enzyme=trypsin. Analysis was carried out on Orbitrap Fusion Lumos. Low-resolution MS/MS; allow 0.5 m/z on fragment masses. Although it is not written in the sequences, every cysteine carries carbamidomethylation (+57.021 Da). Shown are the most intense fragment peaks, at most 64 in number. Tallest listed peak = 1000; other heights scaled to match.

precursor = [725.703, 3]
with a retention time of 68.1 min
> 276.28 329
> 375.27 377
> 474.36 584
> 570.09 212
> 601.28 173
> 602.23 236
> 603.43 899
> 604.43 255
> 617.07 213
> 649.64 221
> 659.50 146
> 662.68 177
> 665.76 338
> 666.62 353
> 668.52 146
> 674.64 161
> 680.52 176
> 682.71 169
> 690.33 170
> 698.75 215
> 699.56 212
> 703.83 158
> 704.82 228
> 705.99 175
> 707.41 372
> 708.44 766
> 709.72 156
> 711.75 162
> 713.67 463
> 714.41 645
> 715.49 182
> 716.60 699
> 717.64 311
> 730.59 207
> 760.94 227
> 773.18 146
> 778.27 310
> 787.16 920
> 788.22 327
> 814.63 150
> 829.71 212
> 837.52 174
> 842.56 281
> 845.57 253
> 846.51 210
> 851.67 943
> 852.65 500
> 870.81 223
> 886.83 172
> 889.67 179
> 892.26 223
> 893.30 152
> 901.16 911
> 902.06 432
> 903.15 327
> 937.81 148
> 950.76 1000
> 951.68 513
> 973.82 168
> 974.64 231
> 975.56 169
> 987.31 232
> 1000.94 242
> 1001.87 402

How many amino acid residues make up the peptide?
A total of 18 residues.

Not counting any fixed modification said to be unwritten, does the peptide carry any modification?
No, none.

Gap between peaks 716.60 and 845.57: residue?
The separation is 128.97, consistent with glutamate (E) at residue mass 129.04.

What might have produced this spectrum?
TTVLREWEDAEELEVVTR
Conf.: 0.99

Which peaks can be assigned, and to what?
276.28 = y2+, 375.27 = y3+, 474.36 = y4+, 601.28 = b10++, 603.43 = y5+, 604.43 = y5+ isotope, 665.76 = b11++, 716.60 = y6+, 717.64 = y6+ isotope, 730.59 = b12++, 787.16 = b13++, 842.56 = b14-H2O++, 845.57 = y7+, 851.67 = b14++, 901.16 = b15++, 937.81 = y15++, 950.76 = b16++, 974.64 = y8+, 975.56 = y8+ isotope, 987.31 = y16++

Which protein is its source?
Urokinase plasminogen activator surface receptor (Plaur, P49616), residues 50 to 67 (not unique: other genes encoding it, 1).

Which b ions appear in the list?
b10, b11, b12, b13, b14, b15 and b16.